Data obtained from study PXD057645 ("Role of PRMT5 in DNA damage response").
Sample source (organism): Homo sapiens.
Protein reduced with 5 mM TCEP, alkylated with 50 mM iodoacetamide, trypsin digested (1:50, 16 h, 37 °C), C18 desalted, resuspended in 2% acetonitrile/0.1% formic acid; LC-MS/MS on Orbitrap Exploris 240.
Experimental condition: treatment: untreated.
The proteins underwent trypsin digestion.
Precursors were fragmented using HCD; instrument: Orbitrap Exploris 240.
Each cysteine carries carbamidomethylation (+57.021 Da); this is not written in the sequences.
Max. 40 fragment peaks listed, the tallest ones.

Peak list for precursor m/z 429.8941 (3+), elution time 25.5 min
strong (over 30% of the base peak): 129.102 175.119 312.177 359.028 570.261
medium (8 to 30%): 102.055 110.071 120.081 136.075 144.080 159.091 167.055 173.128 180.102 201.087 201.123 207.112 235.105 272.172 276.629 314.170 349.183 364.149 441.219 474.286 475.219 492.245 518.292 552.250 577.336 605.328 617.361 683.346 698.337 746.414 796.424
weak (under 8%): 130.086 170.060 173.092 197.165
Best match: KYAELLEEHR
Confidence: 99%
Mods: none
Elemental formula: C57H90N16O18
Theoretical neutral mass: 1286.6619 Da
Error: -1.1 ppm
Share of listed intensity explained: 53%
Backbone bonds with an ion: 6 of 9
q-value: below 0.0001
Protein match: Alpha-taxilin (TXLNA, P40222)
Measured neutral mass: 1286.660 Da
Stretches of unproven order: K1-E4
Annotation: E immonium 102.06 | H immonium 110.07 | Y immonium 136.08 | internal-AE-CO 173.09 | y1 175.12 | internal-AE 201.09 | internal-YA-CO 207.11 | internal-YA 235.11 | y4-H2O^2+ 276.63 | y2 312.18 | internal-AEL 314.17 | internal-YAE 364.15 | y3 441.22 | b4-NH3 475.22 | b4 492.25 | y4-H2O 552.25 | y4 570.26 | a5 577.34 | b5 605.33 | y5 683.35 | y6 796.42